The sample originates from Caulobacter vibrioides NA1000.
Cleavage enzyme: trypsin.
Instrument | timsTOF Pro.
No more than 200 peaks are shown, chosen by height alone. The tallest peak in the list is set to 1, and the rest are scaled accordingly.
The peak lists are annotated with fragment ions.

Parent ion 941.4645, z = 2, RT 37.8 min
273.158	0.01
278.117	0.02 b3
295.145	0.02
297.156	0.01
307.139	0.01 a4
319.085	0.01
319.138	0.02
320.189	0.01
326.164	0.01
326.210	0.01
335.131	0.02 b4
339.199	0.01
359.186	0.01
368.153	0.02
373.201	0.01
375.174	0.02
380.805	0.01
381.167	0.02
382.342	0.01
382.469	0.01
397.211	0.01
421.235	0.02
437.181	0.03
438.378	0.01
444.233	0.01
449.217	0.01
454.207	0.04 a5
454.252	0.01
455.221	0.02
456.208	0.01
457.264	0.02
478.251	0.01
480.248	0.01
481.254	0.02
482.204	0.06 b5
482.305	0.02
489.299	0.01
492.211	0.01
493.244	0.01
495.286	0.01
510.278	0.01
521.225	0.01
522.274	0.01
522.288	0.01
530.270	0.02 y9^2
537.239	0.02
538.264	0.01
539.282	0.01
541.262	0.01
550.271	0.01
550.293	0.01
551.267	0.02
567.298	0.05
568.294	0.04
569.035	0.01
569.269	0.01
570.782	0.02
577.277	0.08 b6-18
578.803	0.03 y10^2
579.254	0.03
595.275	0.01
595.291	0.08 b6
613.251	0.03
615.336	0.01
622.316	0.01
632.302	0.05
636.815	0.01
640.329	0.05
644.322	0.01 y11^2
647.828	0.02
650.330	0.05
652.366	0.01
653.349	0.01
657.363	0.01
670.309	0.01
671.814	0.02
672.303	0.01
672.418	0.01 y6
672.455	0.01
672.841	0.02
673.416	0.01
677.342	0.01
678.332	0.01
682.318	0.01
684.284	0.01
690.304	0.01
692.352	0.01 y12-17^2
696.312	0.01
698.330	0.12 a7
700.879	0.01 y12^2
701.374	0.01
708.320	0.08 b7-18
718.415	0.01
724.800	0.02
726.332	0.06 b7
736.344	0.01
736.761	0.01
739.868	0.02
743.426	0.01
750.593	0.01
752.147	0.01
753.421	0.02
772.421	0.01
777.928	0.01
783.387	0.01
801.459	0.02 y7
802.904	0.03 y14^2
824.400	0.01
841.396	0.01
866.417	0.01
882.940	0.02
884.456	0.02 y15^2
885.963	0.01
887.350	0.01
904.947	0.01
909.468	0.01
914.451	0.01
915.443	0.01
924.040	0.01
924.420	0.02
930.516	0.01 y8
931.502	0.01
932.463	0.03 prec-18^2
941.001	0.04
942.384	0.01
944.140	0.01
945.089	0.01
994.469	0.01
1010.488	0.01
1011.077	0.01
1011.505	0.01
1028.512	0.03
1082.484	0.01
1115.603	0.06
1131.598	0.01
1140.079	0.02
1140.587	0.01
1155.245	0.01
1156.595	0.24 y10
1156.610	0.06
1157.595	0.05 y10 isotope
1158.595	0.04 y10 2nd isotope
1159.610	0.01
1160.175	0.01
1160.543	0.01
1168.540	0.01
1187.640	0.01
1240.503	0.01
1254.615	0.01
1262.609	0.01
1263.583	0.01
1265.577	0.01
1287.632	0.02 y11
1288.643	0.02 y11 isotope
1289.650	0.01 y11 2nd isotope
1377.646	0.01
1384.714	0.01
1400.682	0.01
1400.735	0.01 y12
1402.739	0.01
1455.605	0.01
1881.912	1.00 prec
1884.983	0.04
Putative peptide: GGYGFLMPEEEALANRK
Est. probability: 99%
PTMs: none | Elemental formula: C83H128N22O26S | Mass error: +2.8 ppm | Intensity explained: 54% | Bonds covered: 10 of 16 | Protein: DNA topoisomerase 4 subunit A (parC, O54478) | Position in protein: 629-645 | Stretches of unproven order: A12-K17